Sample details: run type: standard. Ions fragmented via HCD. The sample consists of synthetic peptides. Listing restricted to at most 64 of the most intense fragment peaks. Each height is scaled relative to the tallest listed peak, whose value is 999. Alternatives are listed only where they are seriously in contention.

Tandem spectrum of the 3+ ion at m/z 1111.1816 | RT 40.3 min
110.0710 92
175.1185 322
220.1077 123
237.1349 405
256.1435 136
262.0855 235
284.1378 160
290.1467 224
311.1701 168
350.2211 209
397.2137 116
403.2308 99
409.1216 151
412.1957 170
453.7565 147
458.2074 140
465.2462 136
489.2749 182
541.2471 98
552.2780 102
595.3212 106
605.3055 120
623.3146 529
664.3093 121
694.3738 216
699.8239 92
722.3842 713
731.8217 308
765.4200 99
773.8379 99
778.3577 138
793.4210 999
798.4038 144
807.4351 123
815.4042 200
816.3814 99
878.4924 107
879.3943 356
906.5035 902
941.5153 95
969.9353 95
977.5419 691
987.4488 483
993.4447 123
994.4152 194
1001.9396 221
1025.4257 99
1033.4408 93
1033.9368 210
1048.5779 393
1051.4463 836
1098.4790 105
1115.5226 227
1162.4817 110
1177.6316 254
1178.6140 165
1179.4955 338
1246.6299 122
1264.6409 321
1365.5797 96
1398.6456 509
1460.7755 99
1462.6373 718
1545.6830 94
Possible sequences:
  ESISPQPADSAC(cam)SSPAPSTGKVEAALNENTC(cam)R, probability 60%
Precursor neutral mass: 3330.523 Da
Peak assignments:
175.12	y1+ +R
816.38	y15-H2O++